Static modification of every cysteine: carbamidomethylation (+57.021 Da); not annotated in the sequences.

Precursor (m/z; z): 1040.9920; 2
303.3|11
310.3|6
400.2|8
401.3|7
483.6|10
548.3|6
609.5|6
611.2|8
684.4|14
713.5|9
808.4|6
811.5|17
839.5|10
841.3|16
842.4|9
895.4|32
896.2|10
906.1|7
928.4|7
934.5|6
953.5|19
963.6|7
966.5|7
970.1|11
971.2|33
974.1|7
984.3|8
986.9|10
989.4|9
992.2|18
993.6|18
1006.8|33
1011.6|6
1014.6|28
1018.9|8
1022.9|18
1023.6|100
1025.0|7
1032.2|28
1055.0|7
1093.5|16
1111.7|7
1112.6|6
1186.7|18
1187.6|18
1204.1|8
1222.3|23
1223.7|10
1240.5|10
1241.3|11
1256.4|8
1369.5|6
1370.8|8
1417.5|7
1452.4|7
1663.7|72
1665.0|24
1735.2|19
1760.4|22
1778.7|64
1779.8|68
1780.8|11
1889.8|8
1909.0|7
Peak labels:
303.3,y2 +KR
808.4,y7
895.4,y8 +S
1111.7,y10 +SE
1240.5,y11 +E
1369.5,y12 +E
984.3,y17++
841.3,b7
1186.7,b10 +ESE
1663.7,b15
1778.7,b16 +D
400.2,y3-H2O
1093.5,y10-H2O
953.5,b8-NH3
1256.4,b11-NH3
1889.8,b17-NH3
684.4,a6
1032.2,parent-H2O++
842.4,b7 isotope
896.2,y8 isotope
1779.8,b16 isotope
Likeliest peptide: LLAREEEESESSTSDDKR, probability 99%
Mods: none; Chemical formula: C82H137N25O38; Precursor error: +6.6 ppm; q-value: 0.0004; Protein: Transcription termination factor 4, mitochondrial (MTERF4, Q7Z6M4); Protein's organism: Homo sapiens; Measured neutral mass: 2079.969 Da; Order taken from the database: L2-E6, S9-E10, S12-D15, K17-R18

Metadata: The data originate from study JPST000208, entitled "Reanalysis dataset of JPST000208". Sample from Homo sapiens. Sample details: material: cultured cells; health: colorectal cancer; mixed cell lines: SW480 (non-metastatic) and SW620 (metastatic). Digested with trypsin. The peptides were measured on LTQ Orbitrap Velos. Fragment tolerance: 0.5 m/z.